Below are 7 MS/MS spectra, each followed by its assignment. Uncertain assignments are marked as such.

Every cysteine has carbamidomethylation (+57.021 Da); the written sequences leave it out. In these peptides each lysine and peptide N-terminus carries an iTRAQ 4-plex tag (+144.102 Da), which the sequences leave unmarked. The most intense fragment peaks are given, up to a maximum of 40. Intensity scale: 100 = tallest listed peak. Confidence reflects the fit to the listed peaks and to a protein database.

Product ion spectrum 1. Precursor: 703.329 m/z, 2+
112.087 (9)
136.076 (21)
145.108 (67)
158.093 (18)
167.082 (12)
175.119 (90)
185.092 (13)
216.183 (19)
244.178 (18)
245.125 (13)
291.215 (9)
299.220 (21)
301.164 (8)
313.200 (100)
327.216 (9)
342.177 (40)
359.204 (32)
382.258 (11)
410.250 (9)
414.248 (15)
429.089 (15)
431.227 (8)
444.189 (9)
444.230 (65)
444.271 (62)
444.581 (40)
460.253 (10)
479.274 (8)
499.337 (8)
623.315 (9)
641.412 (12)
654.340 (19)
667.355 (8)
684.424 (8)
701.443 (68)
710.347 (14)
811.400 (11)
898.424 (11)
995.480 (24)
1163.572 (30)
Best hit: VS[Phospho]PSTSYTPSR
Assignment confidence: 0.99
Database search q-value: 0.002
Residues whose order the peaks leave open: P9-S10
Assigned peaks:
313.200 → b2-H3PO4
175.119 → y1
145.108 → cleaved tag
342.177 → y3-NH3
359.204 → y3
995.480 → y9
136.076 → immonium Y
654.340 → parent-H3PO4(2+)
216.183 → a1
158.093 → y1-NH3
244.178 → b1
710.347 → y6
185.092 → PS internal
245.125 → y2-NH3
167.082 → PS-H2O internal
898.424 → y8
811.400 → y7
460.253 → y4
112.087 → immonium R-NH3
410.250 → b3-H3PO4
623.315 → y5

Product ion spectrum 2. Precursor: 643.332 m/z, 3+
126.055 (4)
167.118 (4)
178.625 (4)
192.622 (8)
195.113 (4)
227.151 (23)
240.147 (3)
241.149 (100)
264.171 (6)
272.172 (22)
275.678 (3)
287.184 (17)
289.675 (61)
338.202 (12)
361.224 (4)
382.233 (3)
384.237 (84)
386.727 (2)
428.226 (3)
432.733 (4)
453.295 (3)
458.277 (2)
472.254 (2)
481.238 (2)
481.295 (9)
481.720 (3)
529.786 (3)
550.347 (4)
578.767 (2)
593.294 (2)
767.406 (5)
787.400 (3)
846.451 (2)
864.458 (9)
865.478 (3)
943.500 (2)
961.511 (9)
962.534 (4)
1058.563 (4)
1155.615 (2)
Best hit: AAPPPPPPPPPLESS[Phospho]PR
Assignment confidence: 0.85
Close rivals: AAPPPPPPPPPLES[Phospho]SPR (0.15)
The doubt is over which residue is modified.
Residues whose order the peaks leave open: A1-A2, P10-S15, P16-R17
Assigned peaks for the first candidate:
384.237 → b3
272.172 → y2
287.184 → b2
864.458 → y8-H3PO4
961.511 → y9-H3PO4
481.295 → b4
767.406 → y7-H3PO4
1058.563 → y10-H3PO4
432.733 → y8-H3PO4(2+)
481.720 → y8(2+)
529.786 → y10-H3PO4(2+)
453.295 → a4
428.226 → y4-H3PO4
1155.615 → y11-H3PO4
578.767 → y10(2+)

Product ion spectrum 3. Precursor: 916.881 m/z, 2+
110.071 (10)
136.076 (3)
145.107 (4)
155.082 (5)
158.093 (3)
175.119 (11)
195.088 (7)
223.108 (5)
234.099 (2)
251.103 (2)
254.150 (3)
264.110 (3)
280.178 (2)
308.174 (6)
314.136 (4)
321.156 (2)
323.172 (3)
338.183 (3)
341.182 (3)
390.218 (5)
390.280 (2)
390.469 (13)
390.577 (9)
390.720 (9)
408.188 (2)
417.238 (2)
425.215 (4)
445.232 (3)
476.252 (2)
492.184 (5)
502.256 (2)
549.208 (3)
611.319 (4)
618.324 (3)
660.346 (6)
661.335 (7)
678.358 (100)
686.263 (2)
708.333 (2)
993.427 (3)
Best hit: YHGHS[Phospho]M[Oxidation]SDPGVSYR
Assignment confidence: 0.70
Close rivals: YHGHSM[Oxidation]S[Phospho]DPGVSYR (0.30)
The doubt is over which residue is modified.
Assigned peaks for the first candidate:
678.358 → y6
175.119 → y1
110.071 → immonium H
195.088 → HG internal
661.335 → y6-NH3
308.174 → b1
660.346 → y6-H2O
223.108 → SY-CO internal
155.082 → PG internal
145.107 → cleaved tag
425.215 → y3
254.150 → PGV internal
445.232 → b2
158.093 → y1-NH3
338.183 → y2
341.182 → PGVS internal
136.076 → immonium Y
408.188 → y3-NH3
321.156 → y2-NH3
280.178 → a1
686.263 → y12-NH3(2+)
251.103 → SY internal
708.333 → b5-H3PO4
417.238 → a2
502.256 → b3

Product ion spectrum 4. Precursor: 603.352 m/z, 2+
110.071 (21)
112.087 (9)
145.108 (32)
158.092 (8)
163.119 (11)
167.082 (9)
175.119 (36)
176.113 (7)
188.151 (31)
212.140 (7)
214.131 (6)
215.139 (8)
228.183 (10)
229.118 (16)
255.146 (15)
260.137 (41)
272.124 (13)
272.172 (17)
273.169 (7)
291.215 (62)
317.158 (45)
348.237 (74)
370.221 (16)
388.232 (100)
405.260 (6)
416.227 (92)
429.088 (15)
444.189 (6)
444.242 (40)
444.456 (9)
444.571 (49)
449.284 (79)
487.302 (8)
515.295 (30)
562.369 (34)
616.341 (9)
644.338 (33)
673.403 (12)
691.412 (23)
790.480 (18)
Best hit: DGVVEITGK
Assignment confidence: 0.99
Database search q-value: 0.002
Residues whose order the peaks leave open: none
Assigned peaks:
388.232 → a3
416.227 → b3
449.284 → y3
348.237 → y2
291.215 → y1
317.158 → b2
260.137 → b1
562.369 → y4
644.338 → b5
145.108 → cleaved tag
515.295 → b4
691.412 → y5
790.480 → y6
229.118 → VE internal
673.403 → y5-H2O
616.341 → a5
215.139 → IT internal
487.302 → a4

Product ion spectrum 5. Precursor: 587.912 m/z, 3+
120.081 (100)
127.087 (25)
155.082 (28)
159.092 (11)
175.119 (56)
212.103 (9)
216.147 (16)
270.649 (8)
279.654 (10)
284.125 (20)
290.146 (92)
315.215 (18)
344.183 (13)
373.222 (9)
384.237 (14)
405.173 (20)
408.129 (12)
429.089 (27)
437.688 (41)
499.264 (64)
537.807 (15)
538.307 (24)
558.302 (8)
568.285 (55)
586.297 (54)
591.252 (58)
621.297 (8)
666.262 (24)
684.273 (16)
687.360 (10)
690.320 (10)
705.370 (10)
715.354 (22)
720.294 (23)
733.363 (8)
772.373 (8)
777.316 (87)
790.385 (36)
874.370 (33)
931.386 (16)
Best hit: AVS[Phospho]DSFGPGEWDDR
Assignment confidence: 0.98
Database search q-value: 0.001
Residues whose order the peaks leave open: S3-S5
Assigned peaks:
120.081 → immonium F
290.146 → y2
777.316 → y6
499.264 → b4-H3PO4
591.252 → y4
175.119 → y1
586.297 → b5-H3PO4
437.688 → y7(2+)
790.385 → b7-H3PO4
874.370 → y7
155.082 → GP internal
127.087 → GP-CO internal
666.262 → b5-H2O
720.294 → y5
405.173 → y3
284.125 → PGE internal
315.215 → b2
931.386 → y8
684.273 → b5
216.147 → b1
384.237 → b3-H3PO4
159.092 → immonium W
212.103 → GPG internal
733.363 → b6-H3PO4

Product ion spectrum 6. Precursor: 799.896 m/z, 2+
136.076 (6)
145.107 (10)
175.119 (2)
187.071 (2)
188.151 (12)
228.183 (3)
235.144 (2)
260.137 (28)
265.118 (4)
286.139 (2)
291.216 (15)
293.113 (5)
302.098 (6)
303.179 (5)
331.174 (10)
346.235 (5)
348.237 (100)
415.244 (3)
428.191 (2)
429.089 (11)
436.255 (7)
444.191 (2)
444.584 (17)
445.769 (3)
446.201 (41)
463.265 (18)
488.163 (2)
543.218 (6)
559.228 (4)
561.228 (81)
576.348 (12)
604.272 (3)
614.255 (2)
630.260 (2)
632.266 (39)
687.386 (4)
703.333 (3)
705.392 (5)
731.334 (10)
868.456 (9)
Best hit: DADDAVYELDGK
Assignment confidence: 0.99
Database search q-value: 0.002
Residues whose order the peaks leave open: none
Assigned peaks:
348.237 → y2
561.228 → b4
446.201 → b3
632.266 → b5
260.137 → b1
463.265 → y3
291.216 → y1
576.348 → y4
145.107 → cleaved tag
731.334 → b6
331.174 → b2
868.456 → y6
136.076 → immonium Y
543.218 → b4-H2O
302.098 → ADD internal
303.179 → a2
293.113 → YE internal
705.392 → y5
687.386 → y5-H2O
265.118 → YE-CO internal
703.333 → a6
604.272 → a5
187.071 → AD internal
286.139 → DAV internal
428.191 → b3-H2O
614.255 → b5-H2O

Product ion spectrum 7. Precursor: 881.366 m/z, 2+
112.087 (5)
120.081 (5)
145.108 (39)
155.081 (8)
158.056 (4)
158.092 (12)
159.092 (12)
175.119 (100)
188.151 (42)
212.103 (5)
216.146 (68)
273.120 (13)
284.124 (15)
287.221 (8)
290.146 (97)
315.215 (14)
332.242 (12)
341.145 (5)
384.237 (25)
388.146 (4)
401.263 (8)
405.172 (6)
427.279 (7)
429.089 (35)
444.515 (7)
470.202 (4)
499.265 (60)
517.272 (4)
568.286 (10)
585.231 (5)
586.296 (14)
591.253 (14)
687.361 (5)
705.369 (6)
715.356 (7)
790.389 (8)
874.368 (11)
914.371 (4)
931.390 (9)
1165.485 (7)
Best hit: AVS[Phospho]DSFGPGEWDDR
Assignment confidence: 0.90
Close rivals: AVSDS[Phospho]FGPGEWDDR (0.05)
The doubt is over which residue is modified.
Residues whose order the peaks leave open: S3-D4, S5-F6, P8-E10
Assigned peaks for the first candidate:
175.119 → y1
290.146 → y2
216.146 → b1
499.265 → b4-H3PO4
188.151 → a1
145.108 → cleaved tag
384.237 → b3-H3PO4
284.124 → PGE internal
315.215 → b2
586.296 → b5-H3PO4
591.253 → y4
273.120 → y2-NH3
158.092 → y1-NH3
159.092 → immonium W
874.368 → y7
931.390 → y8
287.221 → a2
155.081 → GP internal
790.389 → b7-H3PO4
1165.485 → y10
405.172 → y3
585.231 → PGEWD internal
212.103 → GPG internal
120.081 → immonium F
341.145 → GPGE internal
112.087 → immonium R-NH3
470.202 → PGEW internal
914.371 → y8-NH3
388.146 → y3-NH3

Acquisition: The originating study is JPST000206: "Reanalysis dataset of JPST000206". The material is from Homo sapiens. Quantitative phosphoproteomics comparing a metastatic clone of the colorectal cancer cell line HCT116 with its non-metastatic parent clone. The peptides come from proteins digested with trypsin. Spectra were acquired on LTQ Orbitrap Velos.